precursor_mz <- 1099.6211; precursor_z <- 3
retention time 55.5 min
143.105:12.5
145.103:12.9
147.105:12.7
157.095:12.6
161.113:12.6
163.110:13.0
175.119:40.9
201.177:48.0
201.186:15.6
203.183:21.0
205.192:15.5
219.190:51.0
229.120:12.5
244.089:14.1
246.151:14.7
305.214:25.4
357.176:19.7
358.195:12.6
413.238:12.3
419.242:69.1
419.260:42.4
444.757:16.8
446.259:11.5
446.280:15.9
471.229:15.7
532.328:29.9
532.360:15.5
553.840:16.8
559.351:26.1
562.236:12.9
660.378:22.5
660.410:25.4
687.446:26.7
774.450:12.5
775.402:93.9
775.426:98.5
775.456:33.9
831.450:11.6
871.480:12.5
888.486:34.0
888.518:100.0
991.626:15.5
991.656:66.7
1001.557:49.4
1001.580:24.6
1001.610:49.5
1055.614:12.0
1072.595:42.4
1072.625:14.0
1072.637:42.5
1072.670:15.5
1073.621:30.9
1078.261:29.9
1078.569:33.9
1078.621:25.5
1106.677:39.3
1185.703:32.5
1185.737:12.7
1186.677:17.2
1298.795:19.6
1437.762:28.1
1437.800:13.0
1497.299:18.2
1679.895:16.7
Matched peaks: y1 = 175.119, cleaved tag = 305.214, internal LQD = 357.176, internal DIIA = 413.238, b1 = 419.260, y4 = 446.280, y7^2 = 553.840, y5 = 559.351, b3 = 660.410, b4 = 775.426, y12-H2O^2 = 831.450, b5-NH3 = 871.480, b5 = 888.518, y6 = 991.656, b6 = 1001.580, b7-NH3 = 1055.614, b7 = 1072.625, precursor-CH4SO^3 = 1078.261, y7 = 1106.677, b8 = 1185.703, b9 = 1298.795, y10 = 1437.800, y12 = 1679.895
Putative peptide: (+304.21)-NLQDIIAILGM(+15.99)DELSEDDK(+304.21)LTVAR
ID confidence: firm, 99%
Mods: an iTRAQ 8-plex tag on the N-terminus, oxidation on M11 and an iTRAQ 8-plex tag on K19
Formula: C128[13C]14H242N36[15N]2O48S
Calculated mass: 3295.7795 Da
Explained intensity: 40%
Cleavages seen: 15 of 23
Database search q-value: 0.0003
Precursor neutral mass: 3295.841 Da
Residues the ladder does not order: L2-Q3, G10-D12, E13-L14, S15-D17, T21-A23

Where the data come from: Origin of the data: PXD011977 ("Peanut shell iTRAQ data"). Organism of origin: Arachis hypogaea. Sample details: run type: fraction series; material: shell; extract: high-pH reversed-phase peptide fraction; itraq channels: mixed treatment conditions. The digesting enzyme was trypsin. Spectrometer: TripleTOF 5600.